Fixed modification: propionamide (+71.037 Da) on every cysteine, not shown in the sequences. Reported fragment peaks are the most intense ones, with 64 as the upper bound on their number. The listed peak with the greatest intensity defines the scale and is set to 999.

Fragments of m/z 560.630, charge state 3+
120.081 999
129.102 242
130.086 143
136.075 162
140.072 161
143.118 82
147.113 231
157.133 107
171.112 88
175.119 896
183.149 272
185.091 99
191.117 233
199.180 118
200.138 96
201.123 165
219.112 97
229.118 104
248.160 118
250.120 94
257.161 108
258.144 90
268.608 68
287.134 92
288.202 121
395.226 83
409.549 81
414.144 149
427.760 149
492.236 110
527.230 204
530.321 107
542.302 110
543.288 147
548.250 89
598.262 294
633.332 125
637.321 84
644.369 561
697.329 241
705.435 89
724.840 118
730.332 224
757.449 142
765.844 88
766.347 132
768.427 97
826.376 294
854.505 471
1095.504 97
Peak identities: 175.119 (y1 +R) | 288.202 (y2 +L) | 530.321 (y4 +EL) | 644.369 (y5 +N) | 757.449 (y6 +I) | 854.505 (y7 +P) | 427.760 (y7++) | 414.144 (b3 +HEM(+15.99)) | 527.230 (b4 +L) | 598.262 (b5 +A) | 697.329 (b6 +V) | 826.376 (b7 +E) | 633.332 (b6-CH4SO)
Candidate: HEM(+15.99)LAVEPINELLR
Estimated probability: 99%
Alternatives: none
PTMs: oxidation on M3
Molecular formula: C73H122N20O23S
Intensity explained: 40%
Bond coverage: 10 of 13
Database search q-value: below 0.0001
Measured neutral mass: 1678.868 Da
Residues whose order the peaks leave open: H1-M3, E11-L12

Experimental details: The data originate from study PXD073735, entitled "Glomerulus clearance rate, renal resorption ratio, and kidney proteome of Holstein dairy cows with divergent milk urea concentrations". Sample organism: Bos taurus. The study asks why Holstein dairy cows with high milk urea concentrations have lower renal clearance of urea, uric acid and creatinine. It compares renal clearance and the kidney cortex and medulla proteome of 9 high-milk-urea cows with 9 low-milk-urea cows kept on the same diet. Conditions of this sample: strain: German Holstein; material: kidney cortex and medulla; medium: total mixed ration, 15% crude protein. The digest was prepared with trypsin. Analysis was carried out on Q Exactive HF.